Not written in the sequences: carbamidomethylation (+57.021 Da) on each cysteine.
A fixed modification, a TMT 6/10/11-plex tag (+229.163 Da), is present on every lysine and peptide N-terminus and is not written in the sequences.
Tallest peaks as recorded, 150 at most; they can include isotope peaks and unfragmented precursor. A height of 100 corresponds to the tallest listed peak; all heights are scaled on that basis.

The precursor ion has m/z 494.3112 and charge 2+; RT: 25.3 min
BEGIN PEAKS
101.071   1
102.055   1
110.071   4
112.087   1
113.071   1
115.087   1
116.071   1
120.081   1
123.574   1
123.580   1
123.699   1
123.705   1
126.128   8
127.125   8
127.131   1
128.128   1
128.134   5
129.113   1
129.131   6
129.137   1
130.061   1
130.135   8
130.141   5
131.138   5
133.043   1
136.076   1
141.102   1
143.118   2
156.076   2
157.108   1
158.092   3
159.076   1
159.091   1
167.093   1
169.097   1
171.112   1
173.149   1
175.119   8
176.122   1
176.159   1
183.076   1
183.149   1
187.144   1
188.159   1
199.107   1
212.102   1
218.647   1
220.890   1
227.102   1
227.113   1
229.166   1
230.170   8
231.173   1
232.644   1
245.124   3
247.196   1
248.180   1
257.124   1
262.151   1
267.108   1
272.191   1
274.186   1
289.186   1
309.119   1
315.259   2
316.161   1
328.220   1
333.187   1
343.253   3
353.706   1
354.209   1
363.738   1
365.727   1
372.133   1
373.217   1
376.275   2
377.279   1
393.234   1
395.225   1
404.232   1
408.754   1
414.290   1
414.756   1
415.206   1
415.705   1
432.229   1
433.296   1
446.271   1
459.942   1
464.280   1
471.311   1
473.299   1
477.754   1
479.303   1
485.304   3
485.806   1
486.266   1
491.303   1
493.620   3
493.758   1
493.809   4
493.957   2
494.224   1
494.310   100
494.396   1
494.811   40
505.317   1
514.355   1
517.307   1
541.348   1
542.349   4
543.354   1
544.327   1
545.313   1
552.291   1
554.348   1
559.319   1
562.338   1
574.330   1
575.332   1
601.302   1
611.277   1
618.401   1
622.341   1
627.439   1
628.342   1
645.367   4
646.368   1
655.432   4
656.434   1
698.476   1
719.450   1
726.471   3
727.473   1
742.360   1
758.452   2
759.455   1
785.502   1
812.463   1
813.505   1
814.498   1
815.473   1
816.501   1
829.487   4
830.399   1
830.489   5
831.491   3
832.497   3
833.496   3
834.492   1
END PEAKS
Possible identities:
1. LAGALASR, confident
Explained intensity: 76% | Cleavages seen: 7 of 7 | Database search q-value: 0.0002 | Measured neutral mass: 986.608 Da
Peak labels:
| m/z | ion |
|---|---|
| 112.09 | imm. R-NH3 |
| 126.13 | reporter |
| 127.13 | reporter |
| 127.13 | reporter |
| 128.13 | reporter |
| 128.13 | reporter |
| 129.11 | imm. R |
| 129.13 | reporter |
| 129.14 | reporter |
| 130.14 | reporter |
| 130.14 | reporter |
| 131.14 | reporter |
| 157.11 | y_1-H2O+ |
| 158.09 | y_1-NH3+ |
| 175.12 | y_1+ |
| 176.12 | y_1+ isotope |
| 230.17 | whole tag |
| 231.17 | whole tag isotope |
| 245.12 | y_2-NH3+ |
| 262.15 | y_2+ |
| 315.26 | a_1+ |
| 316.16 | y_3-NH3+ |
| 333.19 | y_3+ |
| 343.25 | b_1+ |
| 414.29 | b_2+ |
| 446.27 | y_4+ |
| 471.31 | b_3+ |
| 485.30 | p-H2O++ |
| 485.81 | p-H2O++ isotope |
| 494.31 | p++ |
| 494.81 | p++ isotope |
| 514.36 | a_4+ |
| 517.31 | y_5+ |
| 542.35 | b_4+ |
| 543.35 | b_4+ isotope |
| 574.33 | y_6+ |
| 575.33 | y_6+ isotope |
| 627.44 | a_5+ |
| 628.34 | y_7-NH3+ |
| 645.37 | y_7+ |
| 646.37 | y_7+ isotope |
| 655.43 | b_5+ |
| 656.43 | b_5+ isotope |
| 698.48 | a_6+ |
| 726.47 | b_6+ |
| 727.47 | b_6+ isotope |
| 785.50 | a_7+ |
| 813.51 | b_7+ |

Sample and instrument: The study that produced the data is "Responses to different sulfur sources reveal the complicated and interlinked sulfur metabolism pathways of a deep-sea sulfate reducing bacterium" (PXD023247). The biological material was derived from Oceanidesulfovibrio marinus. The sample: run type: fraction series; strain: CS1; material: cells. Enzymatic digestion was performed using trypsin. The spectra come from Q Exactive Plus, and fragmentation was by HCD.